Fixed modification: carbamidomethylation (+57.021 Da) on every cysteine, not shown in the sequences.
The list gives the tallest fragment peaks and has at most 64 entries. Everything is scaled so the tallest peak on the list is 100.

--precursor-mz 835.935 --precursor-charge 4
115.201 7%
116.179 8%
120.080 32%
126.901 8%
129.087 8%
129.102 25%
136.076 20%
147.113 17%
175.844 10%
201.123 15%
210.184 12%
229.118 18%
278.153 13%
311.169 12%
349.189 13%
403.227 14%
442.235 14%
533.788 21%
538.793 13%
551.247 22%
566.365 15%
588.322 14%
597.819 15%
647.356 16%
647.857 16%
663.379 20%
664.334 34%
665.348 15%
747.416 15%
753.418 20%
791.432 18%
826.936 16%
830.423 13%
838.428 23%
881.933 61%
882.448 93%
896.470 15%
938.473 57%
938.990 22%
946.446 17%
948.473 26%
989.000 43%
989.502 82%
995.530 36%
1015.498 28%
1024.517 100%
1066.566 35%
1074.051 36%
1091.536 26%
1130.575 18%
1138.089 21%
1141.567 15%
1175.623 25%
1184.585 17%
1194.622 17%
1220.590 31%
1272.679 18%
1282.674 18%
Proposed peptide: KPVTTPEEIAQVATISANGDKEIGNIISDAMK
Probability: 0.99
Lower-ranked matches: n/a
Mods: none
Formula: C143H242N38O51S
Matched intensity: 64%
Bonds covered: 17 of 31
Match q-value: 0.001
Protein match: 60 kDa heat shock protein, mitochondrial (HSPD1, P10809)
Residues: 160-191
Taxon: Homo sapiens
Residues the ladder does not order: K1-E7, A17-I23, G24-N25, S28-D29
Peak assignments:
115.201 7% (?)
116.179 8% (?)
120.080 32% (?)
126.901 8% (?)
129.087 8% (?)
129.102 25% (y1-H2O)
136.076 20% (?)
147.113 17% (y1)
175.844 10% (?)
201.123 15% (int VT)
210.184 12% (?)
229.118 18% (?)
278.153 13% (y2)
311.169 12% (?)
349.189 13% (y3)
403.227 14% (?)
442.235 14% (?)
533.788 21% (b10++)
538.793 13% (?)
551.247 22% (y5)
566.365 15% (?)
588.322 14% (?)
597.819 15% (b11++)
647.356 16% (b12++)
647.857 16% (b12++ isotope)
663.379 20% (?)
664.334 34% (y6)
665.348 15% (?)
747.416 15% (?)
753.418 20% (b7)
791.432 18% (?)
826.936 16% (?)
830.423 13% (?)
838.428 23% (y16++)
881.933 61% (y17++)
882.448 93% (b8)
896.470 15% (?)
938.473 57% (y18++)
938.990 22% (?)
946.446 17% (?)
948.473 26% (y9)
989.000 43% (y19++)
989.502 82% (y19++ isotope)
995.530 36% (b9)
1015.498 28% (y20-H2O++)
1024.517 100% (y20++)
1066.566 35% (b10)
1074.051 36% (y21++)
1091.536 26% (?)
1130.575 18% (?)
1138.089 21% (y22++)
1141.567 15% (?)
1175.623 25% (?)
1184.585 17% (?)
1194.622 17% (b11)
1220.590 31% (?)
1272.679 18% (?)
1282.674 18% (b25++)

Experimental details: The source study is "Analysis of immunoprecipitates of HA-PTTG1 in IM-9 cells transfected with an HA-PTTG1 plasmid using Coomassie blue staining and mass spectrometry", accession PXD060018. The sample was taken from Homo sapiens. The sample: strain: IM-9; material: cells; genotype: overexpression of HA-PTTG1; treatment: anti-HA immunoprecipitation (bait HA-PTTG1); extract: anti-HA agarose immunoprecipitate, SDS-PAGE gel bands. Digestion was done with trypsin. Mass spectrometer: LTQ Orbitrap. Fragmentation method: HCD.